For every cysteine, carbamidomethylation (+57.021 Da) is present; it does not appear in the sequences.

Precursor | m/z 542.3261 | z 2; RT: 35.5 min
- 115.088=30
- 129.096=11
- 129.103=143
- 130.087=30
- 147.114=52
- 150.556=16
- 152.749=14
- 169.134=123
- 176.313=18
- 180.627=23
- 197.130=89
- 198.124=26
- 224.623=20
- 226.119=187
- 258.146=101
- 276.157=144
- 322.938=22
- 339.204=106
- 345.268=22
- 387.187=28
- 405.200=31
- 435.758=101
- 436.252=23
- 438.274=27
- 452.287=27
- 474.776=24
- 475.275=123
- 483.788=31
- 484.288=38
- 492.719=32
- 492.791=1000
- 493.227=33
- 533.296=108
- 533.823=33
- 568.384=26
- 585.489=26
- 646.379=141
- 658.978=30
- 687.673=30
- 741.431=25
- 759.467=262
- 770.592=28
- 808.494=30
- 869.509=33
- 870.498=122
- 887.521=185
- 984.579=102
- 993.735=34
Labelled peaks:
147.114  y1 +K
276.157  y2 +E
405.200  y3 +E
533.296  y4 +K
646.379  y5 +L
759.467  y6 +L
887.521  y7 +Q
984.579  y8 +P
492.791  y8²⁺
197.130  b2 +VP
438.274  b4 +QL
808.494  b7 +LKE
129.103  y1-H2O
130.087  y1-NH3
258.146  y2-H2O
387.187  y3-H2O
869.509  y7-H2O
870.498  y7-NH3
483.788  y8-H2O²⁺
169.134  a2
198.124  int. PQ-CO
226.119  int. PQ
339.204  int. PQL
452.287  int. PQLL
Assignment: VPQLLKEEK
Match probability: 99%
PTMs: none
Molecular formula: C49H86N12O15
Calculated monoisotopic mass: 1082.6336 Da
Intensity explained: 80%
Bond coverage: 8 of 8
Protein match: Ecto-ADP-ribosyltransferase 3 (ART3, Q13508)
Taxon: Homo sapiens
Precursor neutral mass: 1082.638 Da

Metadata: The sample under study is from Homo sapiens. Peptides were fragmented with HCD.